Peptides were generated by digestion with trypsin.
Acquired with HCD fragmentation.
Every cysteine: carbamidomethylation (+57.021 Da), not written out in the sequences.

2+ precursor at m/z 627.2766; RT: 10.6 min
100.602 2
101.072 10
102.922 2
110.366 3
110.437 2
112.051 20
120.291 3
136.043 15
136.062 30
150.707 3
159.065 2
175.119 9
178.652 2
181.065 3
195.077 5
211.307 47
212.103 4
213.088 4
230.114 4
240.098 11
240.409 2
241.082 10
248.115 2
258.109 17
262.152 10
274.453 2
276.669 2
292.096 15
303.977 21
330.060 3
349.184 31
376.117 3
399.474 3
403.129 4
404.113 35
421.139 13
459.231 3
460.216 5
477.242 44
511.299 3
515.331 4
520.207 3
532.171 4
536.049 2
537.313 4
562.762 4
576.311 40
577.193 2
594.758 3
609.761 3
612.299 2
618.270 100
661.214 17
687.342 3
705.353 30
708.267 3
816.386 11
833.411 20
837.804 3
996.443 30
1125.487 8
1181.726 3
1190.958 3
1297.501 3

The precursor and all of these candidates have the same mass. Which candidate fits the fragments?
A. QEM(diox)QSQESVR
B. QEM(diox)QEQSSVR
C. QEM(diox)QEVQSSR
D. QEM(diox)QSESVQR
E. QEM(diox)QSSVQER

C, which is QEM(diox)QEVQSSR. Matched b and y ion counts: 7 for A, 8 for B, 11 for C, 7 for D and 7 for E.

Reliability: 0.90
Fragment matches:
a1: 101.072
y1: 175.119
a2: 230.114
b2-H2O: 240.098
b2-NH3: 241.082
b2: 258.109
y2: 262.152
int M(diox)Q: 292.096
y3: 349.184
b3-H2O: 403.129
b3-NH3: 404.113
b3: 421.139
y4-H2O: 459.231
y4-NH3: 460.216
y4: 477.242
int M(diox)QEV: 520.207
b4-NH3: 532.171
y5: 576.311
prec-H2O++: 618.270
b5-NH3: 661.214
y6-H2O: 687.342
y6: 705.353
y7-NH3: 816.386
y7: 833.411
y8: 996.443
y9: 1125.487